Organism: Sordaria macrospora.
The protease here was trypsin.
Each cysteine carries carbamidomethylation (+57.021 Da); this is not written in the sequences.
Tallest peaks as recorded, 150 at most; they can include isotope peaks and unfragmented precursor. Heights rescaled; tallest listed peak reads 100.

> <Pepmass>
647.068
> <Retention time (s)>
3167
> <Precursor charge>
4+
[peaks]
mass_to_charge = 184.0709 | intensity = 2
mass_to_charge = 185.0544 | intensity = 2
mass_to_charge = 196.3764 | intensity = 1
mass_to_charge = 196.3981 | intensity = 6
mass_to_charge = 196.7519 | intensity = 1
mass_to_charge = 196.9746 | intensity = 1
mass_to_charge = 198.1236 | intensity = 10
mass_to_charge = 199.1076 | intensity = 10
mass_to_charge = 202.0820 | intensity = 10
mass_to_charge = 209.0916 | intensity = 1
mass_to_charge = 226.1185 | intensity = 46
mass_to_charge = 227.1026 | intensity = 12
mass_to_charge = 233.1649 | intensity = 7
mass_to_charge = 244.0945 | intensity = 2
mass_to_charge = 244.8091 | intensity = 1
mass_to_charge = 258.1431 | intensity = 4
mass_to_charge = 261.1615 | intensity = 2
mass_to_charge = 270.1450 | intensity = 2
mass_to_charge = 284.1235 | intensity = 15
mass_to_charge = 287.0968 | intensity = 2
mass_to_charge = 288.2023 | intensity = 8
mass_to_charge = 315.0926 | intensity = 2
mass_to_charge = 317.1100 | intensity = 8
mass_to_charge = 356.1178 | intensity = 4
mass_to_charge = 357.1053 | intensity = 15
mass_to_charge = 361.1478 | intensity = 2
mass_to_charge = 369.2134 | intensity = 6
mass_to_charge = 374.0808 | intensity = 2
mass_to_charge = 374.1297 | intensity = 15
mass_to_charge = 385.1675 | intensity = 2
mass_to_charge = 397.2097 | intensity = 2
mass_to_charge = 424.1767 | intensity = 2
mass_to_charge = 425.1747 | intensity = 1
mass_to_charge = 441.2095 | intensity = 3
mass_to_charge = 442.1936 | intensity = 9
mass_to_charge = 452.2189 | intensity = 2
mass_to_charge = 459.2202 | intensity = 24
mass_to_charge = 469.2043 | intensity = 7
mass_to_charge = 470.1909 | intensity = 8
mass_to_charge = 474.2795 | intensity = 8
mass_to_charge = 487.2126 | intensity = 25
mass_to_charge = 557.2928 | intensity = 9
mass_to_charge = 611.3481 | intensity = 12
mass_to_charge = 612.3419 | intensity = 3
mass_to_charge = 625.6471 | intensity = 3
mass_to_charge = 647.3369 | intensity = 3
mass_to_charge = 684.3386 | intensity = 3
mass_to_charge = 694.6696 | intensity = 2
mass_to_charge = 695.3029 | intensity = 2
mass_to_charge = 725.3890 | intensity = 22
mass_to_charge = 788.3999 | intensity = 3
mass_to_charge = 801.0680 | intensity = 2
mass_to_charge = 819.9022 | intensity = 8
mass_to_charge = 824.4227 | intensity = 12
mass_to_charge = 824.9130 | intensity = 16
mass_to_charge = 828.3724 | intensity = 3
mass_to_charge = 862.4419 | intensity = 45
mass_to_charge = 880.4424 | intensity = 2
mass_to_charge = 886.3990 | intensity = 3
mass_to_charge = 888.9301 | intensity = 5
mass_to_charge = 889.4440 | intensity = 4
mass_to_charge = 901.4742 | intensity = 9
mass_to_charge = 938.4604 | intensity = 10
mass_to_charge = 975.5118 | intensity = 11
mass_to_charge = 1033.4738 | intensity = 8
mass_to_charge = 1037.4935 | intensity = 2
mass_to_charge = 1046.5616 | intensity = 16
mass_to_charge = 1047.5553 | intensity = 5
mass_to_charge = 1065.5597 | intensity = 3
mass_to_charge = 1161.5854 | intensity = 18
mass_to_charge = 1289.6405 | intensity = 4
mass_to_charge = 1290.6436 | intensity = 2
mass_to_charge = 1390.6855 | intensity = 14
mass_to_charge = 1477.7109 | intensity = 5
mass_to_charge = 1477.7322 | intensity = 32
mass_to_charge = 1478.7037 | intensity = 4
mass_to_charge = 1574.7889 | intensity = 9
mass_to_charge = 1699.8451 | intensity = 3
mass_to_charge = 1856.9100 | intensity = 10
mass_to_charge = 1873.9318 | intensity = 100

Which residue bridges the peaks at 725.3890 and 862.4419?
Here the gap is 137.0529, a match for histidine (H) with its residue mass of 137.0589.

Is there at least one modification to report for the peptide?
No.

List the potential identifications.
1) SNDGIPQPEGLSTQDAIHNHWLR - high

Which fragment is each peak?
y2 at 288.2023 | y3 at 474.2795 | y4 at 611.3481 | y5 at 725.3890 | y6 at 862.4419 | y7 at 975.5118 | y8 at 1046.5616 | y9 at 1161.5854 | y10 at 1289.6405 | y11 at 1390.6855 | y12 at 1477.7322 | y14²⁺ at 824.4227 | y15²⁺ at 888.9301 | y16 at 1873.9318 | b2 at 202.0820 | b3 at 317.1100 | b4 at 374.1297 | b5 at 487.2126 | y15-NH3²⁺ at 880.4424 | y16-NH3 at 1856.9100 | b2-H2O at 184.0709 | b2-NH3 at 185.0544 | b4-H2O at 356.1178 | b4-NH3 at 357.1053 | b5-H2O at 469.2043 | b5-NH3 at 470.1909 | b7-NH3 at 695.3029 | a5 at 459.2202 | internal PQ-CO at 198.1236 | internal PE-CO at 199.1076 | internal PE-H2O at 209.0916 | internal PQ at 226.1185 | internal PE at 227.1026 | internal QD at 244.0945 | internal GLS at 258.1431 | internal PEG at 284.1235 | internal NDG at 287.0968 | internal PEGL at 397.2097 | y10 13C at 1290.6436

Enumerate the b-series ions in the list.
b2, b3, b4 and b5.

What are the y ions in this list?
y2, y3, y4, y5, y6, y7, y8, y9, y10, y11, y12, y14, y15 and y16.

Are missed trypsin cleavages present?
No.

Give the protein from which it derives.
3,2-trans-enoyl-CoA isomerase (SMACR_06710, A0A8S8ZPV2), residues 116 to 138.